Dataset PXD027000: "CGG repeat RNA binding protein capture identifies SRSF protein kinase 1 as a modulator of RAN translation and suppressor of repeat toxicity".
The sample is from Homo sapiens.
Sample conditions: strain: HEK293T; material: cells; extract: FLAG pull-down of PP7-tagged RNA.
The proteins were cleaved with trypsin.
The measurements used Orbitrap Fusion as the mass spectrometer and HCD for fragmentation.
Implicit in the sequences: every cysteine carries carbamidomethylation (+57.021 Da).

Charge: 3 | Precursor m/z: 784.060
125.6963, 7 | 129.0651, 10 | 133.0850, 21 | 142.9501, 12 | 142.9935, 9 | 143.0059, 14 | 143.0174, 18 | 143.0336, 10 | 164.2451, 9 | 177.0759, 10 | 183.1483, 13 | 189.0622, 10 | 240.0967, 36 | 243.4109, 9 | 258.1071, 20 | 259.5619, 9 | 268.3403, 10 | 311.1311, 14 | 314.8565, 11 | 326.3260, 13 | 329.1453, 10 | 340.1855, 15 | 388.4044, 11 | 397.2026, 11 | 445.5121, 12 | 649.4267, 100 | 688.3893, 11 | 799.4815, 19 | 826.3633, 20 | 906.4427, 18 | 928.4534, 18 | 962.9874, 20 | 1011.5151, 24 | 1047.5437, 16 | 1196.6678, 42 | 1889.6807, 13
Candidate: EQAPLEMSMHPAASAPLSVFTK(+8.01) (confidence 90%)
Elemental formula: C97[13C]6H164N24[15N]2O32S2
Calculated monoisotopic mass: 2349.1588 Da
Explained intensity: 35%
Source protein: Transcription initiation factor TFIID subunit 2 (TAF2, Q6P1X5)
Precursor neutral mass: 2349.158 Da
Identified fragments: 240.0967 [b2-H2O], 258.1071 [b2], 311.1311 [b3-H2O], 329.1453 [b3], 340.1855 [int. PLE], 799.4815 [y7], 906.4427 [y17 2+], 962.9874 [y18 2+], 1011.5151 [y19 2+], 1196.6678 [y12]